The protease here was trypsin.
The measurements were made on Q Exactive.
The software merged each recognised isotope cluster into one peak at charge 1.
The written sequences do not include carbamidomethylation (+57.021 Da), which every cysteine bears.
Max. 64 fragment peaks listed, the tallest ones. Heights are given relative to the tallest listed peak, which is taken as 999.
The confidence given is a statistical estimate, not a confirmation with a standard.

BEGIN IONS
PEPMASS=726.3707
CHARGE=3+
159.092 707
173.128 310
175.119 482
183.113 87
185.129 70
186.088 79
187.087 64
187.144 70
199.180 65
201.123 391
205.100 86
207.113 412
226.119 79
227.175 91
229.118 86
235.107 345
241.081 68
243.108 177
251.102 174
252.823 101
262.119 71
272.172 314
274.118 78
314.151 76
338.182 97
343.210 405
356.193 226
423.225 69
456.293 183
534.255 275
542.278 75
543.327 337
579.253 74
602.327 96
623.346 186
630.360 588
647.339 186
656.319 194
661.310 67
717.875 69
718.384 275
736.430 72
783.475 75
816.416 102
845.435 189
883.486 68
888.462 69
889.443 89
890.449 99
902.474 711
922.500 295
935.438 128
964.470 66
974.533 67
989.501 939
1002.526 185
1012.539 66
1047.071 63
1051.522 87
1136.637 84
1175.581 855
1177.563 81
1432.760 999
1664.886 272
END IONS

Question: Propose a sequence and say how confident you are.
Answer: AYADLLNQIWSGQSSSIAPR (high)

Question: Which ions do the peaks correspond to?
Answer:
mz,ion
175.119,y1
272.172,y2
343.210,y3
456.293,y4
543.327,y5
630.360,y6
423.225,y8²⁺
902.474,y9
989.501,y10
1175.581,y11
235.107,b2
534.255,b5
647.339,b6
889.443,b8
1002.526,b9
207.113,a2
974.533,a9
173.128,SI-CO internal
183.113,SI-H2O internal
185.129,IA internal
186.088,GQ internal
199.180,LL-CO internal
201.123,SI internal
227.175,LL internal
229.118,DL internal
243.108,NQ internal
274.118,WS internal
356.193,LNQ internal
159.092,imm(W)
890.449,b8 M+1